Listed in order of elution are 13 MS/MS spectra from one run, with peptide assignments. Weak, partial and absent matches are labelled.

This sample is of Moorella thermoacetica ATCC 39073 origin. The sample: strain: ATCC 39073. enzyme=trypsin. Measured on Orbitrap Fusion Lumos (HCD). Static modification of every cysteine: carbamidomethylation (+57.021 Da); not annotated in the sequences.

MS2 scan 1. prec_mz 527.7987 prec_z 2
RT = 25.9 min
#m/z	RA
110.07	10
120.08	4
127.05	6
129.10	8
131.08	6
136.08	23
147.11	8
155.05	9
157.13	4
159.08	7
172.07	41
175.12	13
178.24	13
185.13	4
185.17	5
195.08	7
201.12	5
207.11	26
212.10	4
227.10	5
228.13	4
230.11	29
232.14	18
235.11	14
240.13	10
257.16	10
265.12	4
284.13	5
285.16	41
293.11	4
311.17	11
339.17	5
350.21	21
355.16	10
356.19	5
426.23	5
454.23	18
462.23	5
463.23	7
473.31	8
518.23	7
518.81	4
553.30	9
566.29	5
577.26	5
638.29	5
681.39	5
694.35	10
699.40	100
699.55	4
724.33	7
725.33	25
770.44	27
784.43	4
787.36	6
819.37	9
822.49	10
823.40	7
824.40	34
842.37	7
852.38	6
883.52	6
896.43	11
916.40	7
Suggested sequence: GNLAPEGAVVK
P(correct): 99%
Assigned peaks: [(147.11, "y1"), (473.31, "y5"), (699.40, "y7"), (350.21, "y7^2"), (770.44, "y8"), (883.52, "y9"), (172.07, "b2"), (285.16, "b3"), (356.19, "b4"), (129.10, "y1-H2O"), (681.39, "y7-H2O"), (155.05, "b2-NH3"), (339.17, "b4-NH3"), (257.16, "a3"), (228.13, "int. GAV"), (284.13, "int. PEG"), (355.16, "int. APEG"), (454.23, "int. PEGAV"), (553.30, "int. PEGAVV")]

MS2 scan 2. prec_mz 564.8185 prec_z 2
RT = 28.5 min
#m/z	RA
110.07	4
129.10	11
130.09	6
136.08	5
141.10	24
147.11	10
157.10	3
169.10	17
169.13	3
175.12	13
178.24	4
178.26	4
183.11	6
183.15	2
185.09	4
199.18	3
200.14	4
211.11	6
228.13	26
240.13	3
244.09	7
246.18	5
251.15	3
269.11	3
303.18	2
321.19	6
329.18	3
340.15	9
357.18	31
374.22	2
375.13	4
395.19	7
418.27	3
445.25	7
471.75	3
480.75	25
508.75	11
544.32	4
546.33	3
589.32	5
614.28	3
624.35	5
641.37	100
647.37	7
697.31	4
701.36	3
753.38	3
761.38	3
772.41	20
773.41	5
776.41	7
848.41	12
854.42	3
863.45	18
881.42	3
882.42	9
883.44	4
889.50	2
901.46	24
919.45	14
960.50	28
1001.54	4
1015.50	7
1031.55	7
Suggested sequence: PAATSQAELLK
P(correct): 40%
Assigned peaks: [(147.11, "y1"), (889.50, "y8"), (445.25, "y8^2"), (169.10, "b2"), (240.13, "b3"), (129.10, "y1-H2O"), (130.09, "y1-NH3"), (141.10, "a2")]

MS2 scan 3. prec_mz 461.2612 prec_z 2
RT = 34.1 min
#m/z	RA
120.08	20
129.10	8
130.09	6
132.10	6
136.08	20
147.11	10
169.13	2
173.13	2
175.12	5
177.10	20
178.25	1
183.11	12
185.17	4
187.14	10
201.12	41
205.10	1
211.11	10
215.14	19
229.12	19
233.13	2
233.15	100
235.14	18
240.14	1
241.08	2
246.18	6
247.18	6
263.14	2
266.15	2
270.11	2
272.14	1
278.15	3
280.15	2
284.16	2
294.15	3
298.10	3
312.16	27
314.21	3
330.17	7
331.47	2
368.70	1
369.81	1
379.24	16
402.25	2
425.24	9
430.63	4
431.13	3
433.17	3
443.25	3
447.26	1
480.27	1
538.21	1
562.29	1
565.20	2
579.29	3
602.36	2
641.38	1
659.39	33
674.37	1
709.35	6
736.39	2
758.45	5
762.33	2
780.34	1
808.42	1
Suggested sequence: YVGSLINR
P(correct): 80%
Assigned peaks: [(175.12, "y1"), (402.25, "y3"), (602.36, "y5"), (659.39, "y6"), (758.45, "y7"), (263.14, "b2"), (272.14, "y2-NH3"), (641.38, "y6-H2O"), (235.14, "a2"), (136.08, "Y immonium")]

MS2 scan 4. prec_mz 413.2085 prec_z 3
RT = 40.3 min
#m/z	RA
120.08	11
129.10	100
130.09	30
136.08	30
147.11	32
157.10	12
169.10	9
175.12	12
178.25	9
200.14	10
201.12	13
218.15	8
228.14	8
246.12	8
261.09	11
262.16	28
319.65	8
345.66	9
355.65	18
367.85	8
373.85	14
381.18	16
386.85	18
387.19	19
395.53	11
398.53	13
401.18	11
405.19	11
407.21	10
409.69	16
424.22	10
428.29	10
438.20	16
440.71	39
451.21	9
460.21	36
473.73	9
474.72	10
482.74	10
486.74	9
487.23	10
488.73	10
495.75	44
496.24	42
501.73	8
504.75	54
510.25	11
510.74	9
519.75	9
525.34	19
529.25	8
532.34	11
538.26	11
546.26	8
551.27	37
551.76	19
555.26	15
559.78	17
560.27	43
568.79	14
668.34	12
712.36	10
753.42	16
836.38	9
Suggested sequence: TQGGIVLPDTAK plus a calcium ion in place of two protons (+37.947 Da), site not determined
P(correct): 25%
Assigned peaks: [(147.11, "y1"), (218.15, "y2"), (504.75, "y10^2"), (568.79, "y11^2"), (129.10, "y1-H2O"), (130.09, "y1-NH3"), (200.14, "y2-H2O"), (201.12, "y2-NH3"), (495.75, "y10-H2O^2"), (496.24, "y10-NH3^2"), (559.78, "y11-H2O^2"), (560.27, "y11-NH3^2"), (407.21, "precursor-H2O^3"), (228.14, "int. GGI")]

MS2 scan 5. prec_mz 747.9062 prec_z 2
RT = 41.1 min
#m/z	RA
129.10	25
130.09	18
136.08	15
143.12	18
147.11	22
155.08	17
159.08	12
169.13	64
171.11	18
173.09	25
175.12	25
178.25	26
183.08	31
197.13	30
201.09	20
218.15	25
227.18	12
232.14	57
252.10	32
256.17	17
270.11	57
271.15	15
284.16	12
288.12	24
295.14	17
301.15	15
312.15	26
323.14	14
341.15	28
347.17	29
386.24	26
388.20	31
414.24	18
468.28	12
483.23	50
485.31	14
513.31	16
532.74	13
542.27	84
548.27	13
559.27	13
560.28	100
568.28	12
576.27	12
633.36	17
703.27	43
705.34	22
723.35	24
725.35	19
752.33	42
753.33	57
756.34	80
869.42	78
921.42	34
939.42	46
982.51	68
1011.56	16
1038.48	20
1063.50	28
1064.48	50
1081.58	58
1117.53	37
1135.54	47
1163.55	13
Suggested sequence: LGSGVVILGSQHN[+0.9840]GR
P(correct): 99%
Assigned peaks: [(175.12, "y1"), (232.14, "y2"), (347.17, "y3"), (756.34, "y7"), (869.42, "y8"), (982.51, "y9"), (1081.58, "y10"), (171.11, "b2"), (414.24, "b5"), (513.31, "b6"), (143.12, "a2"), (386.24, "a5"), (485.31, "a6"), (256.17, "int. GVV")]

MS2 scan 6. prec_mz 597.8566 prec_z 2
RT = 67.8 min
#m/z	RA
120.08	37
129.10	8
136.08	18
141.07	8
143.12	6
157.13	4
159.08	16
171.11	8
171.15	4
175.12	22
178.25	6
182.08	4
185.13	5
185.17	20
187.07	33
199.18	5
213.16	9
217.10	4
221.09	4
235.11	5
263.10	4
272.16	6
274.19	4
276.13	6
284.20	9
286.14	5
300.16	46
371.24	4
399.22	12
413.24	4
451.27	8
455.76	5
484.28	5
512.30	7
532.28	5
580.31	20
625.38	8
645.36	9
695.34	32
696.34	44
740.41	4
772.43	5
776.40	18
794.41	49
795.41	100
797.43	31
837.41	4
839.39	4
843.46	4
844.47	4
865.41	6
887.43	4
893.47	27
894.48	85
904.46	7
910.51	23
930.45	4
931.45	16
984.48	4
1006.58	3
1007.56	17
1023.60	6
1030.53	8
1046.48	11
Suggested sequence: VAILGDILHSR via the M+1 peak
P(correct): 99%
Assigned peaks: [(175.12, "y1"), (512.30, "y4"), (625.38, "y5"), (740.41, "y6"), (797.43, "y7"), (399.22, "y7^2"), (910.51, "y8"), (455.76, "y8^2"), (1023.60, "y9"), (171.11, "b2"), (284.20, "b3"), (1006.58, "y9-NH3"), (143.12, "a2")]

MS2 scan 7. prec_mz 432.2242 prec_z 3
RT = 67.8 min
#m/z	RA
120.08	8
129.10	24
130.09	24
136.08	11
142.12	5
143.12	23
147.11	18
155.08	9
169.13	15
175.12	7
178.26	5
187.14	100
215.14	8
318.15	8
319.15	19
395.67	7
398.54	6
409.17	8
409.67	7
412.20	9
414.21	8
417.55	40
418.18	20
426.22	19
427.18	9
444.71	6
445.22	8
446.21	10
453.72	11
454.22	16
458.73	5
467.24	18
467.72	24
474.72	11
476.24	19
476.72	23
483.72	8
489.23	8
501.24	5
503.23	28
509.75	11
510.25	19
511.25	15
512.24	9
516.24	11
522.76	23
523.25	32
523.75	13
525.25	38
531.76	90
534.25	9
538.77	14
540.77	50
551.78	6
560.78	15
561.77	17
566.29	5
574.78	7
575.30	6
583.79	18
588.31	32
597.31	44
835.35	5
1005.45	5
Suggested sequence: no reliable match

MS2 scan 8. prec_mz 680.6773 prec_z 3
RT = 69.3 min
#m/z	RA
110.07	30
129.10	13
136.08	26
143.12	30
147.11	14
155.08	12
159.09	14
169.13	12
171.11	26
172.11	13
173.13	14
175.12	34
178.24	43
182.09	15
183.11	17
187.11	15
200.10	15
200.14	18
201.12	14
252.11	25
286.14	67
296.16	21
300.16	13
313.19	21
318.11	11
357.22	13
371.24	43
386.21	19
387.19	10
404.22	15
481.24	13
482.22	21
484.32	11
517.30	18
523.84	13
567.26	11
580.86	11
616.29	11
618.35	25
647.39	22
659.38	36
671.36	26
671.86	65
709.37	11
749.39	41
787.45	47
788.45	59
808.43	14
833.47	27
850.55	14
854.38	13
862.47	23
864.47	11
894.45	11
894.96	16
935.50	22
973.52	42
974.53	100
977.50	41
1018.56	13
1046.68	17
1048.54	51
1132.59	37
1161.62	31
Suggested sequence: HNPVYNEHLASLLGMTSR via the M+1 peak
P(correct): 45%
Assigned peaks: [(175.12, "y1"), (864.47, "y8"), (935.50, "y9"), (894.45, "y16^2"), (252.11, "b2"), (854.38, "b7"), (110.07, "H immonium"), (136.08, "Y immonium")]

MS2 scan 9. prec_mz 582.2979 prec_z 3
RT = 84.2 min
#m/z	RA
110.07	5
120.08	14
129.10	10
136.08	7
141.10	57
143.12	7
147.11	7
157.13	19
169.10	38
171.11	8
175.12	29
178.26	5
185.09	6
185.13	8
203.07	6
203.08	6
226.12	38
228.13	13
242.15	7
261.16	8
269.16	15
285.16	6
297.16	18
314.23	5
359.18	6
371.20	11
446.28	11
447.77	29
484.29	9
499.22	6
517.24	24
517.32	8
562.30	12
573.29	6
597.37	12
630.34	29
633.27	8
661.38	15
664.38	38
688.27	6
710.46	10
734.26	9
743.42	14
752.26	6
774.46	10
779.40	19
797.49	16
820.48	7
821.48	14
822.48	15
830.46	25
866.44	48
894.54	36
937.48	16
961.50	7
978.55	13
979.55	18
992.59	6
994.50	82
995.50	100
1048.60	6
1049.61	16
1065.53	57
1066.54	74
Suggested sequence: MM[+15.9949]ETWGVPSILLHSK
P(correct): 50%
Competing matches: M[+15.9949]METWGVPSILLHSK (40%)
The site of the modification is ambiguous.
Assigned peaks, taking the likeliest candidate: [(147.11, "y1"), (371.20, "y3"), (484.29, "y4"), (597.37, "y5"), (710.46, "y6"), (797.49, "y7"), (894.54, "y8"), (447.77, "y8^2"), (129.10, "y1-H2O"), (734.26, "b6-H2O"), (110.07, "H immonium")]

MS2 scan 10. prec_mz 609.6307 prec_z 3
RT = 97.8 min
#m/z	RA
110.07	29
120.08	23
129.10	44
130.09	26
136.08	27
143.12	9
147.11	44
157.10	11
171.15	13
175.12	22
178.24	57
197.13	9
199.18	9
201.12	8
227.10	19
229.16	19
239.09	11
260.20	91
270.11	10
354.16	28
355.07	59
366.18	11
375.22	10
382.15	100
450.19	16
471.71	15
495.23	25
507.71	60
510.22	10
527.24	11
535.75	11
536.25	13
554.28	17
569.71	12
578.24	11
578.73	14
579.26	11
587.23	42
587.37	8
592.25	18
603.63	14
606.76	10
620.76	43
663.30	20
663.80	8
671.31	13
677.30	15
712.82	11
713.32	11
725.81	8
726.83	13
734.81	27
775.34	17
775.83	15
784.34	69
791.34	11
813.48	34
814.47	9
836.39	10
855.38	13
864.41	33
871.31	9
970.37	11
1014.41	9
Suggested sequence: VGTEVFLDDPEIVDLK + a calcium ion in place of two protons (+37.947 Da) (site open)
P(correct): 90%
Assigned peaks: [(147.11, "y1"), (260.20, "y2"), (375.22, "y3"), (587.37, "y5"), (813.48, "y7"), (671.31, "y11^2"), (864.41, "y15^2"), (157.10, "b2"), (1014.41, "b9"), (130.09, "y1-NH3"), (129.10, "a2"), (603.63, "precursor-H2O^3"), (554.28, "int. PEIVD"), (120.08, "F immonium")]

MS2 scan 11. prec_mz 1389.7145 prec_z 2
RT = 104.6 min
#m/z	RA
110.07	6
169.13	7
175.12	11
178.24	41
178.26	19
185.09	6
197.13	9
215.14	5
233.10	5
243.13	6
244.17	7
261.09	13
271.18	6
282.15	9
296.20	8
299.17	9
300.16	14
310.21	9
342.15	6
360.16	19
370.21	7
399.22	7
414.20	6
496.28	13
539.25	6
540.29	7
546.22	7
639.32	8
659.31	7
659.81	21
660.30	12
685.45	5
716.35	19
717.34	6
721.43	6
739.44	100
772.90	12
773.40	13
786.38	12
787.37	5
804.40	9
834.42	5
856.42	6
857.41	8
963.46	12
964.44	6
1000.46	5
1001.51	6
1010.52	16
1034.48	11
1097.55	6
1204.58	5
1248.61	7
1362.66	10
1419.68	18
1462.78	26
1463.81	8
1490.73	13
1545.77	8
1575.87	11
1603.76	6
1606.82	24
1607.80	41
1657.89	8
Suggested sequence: EMVIEGVPTTIPFHQQIMANAFFR via the M+2 peak
P(correct): 50%
Competing matches: EMVIEGVPTTIPFHQ[+0.9840]QIMANAFFR via the M+1 peak (20%)
The extra dalton could be deamidation or an isotope peak.
Assigned peaks, taking the likeliest candidate: [(175.12, "y1"), (540.29, "y4"), (856.42, "y7"), (1097.55, "y9"), (1362.66, "y11"), (1606.82, "y13"), (261.09, "b2"), (360.16, "b3"), (659.31, "b6"), (1001.51, "y17-NH3^2"), (342.15, "b3-H2O"), (233.10, "a2"), (110.07, "H immonium")]

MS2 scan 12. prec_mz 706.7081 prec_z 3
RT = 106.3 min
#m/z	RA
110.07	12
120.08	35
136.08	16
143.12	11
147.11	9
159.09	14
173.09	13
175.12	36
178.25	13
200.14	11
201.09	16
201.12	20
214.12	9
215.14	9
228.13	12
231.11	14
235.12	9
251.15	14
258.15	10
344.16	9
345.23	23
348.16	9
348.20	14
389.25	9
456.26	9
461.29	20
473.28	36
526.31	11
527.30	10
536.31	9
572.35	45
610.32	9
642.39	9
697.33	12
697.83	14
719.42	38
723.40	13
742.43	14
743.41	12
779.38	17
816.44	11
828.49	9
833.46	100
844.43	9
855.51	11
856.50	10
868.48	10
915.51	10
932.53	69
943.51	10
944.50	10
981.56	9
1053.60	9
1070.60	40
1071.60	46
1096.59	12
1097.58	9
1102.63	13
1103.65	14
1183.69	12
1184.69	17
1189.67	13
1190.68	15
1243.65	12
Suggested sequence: AEFLNIWFDLNN[+0.9840]IHTLR via the M+1 peak
P(correct): 15%
Competing matches: AEFLNIWFDLN[+0.9840]NIHTLR via the M+1 peak (10%)
Assigned peaks, taking the likeliest candidate: [(175.12, "y1"), (389.25, "y3"), (526.31, "y4"), (868.48, "y7"), (981.56, "y8"), (1096.59, "y9"), (1243.65, "y10"), (201.09, "b2"), (348.16, "b3"), (173.09, "a2"), (110.07, "H immonium"), (120.08, "F immonium"), (159.09, "W immonium")]

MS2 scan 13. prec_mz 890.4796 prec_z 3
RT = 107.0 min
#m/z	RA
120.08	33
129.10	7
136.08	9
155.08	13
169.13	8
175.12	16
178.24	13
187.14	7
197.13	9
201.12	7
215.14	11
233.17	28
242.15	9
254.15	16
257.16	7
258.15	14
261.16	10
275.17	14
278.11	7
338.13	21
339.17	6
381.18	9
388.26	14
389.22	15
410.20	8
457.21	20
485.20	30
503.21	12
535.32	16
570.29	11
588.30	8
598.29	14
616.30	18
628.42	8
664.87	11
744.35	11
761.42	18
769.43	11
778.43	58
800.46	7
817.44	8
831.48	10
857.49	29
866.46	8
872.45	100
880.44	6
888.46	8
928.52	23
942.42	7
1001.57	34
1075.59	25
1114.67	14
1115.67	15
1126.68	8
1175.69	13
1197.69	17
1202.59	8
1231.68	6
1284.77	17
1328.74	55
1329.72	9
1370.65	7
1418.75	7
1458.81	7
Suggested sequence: EIHLLGYNFDPTAPVLASALEEIR via the M+1 peak
P(correct): 60%
Competing matches: SNAIVVARDGVTLGIGAGQM[+15.9949]NRVGAAR (5%)
More than one peptide fits the precursor and some of the fragments.
Assigned peaks, taking the likeliest candidate: [(175.12, "y1"), (817.44, "y7"), (888.46, "y8"), (1001.57, "y9"), (1197.69, "y11"), (1202.59, "b10"), (215.14, "a2"), (120.08, "F immonium"), (136.08, "Y immonium")]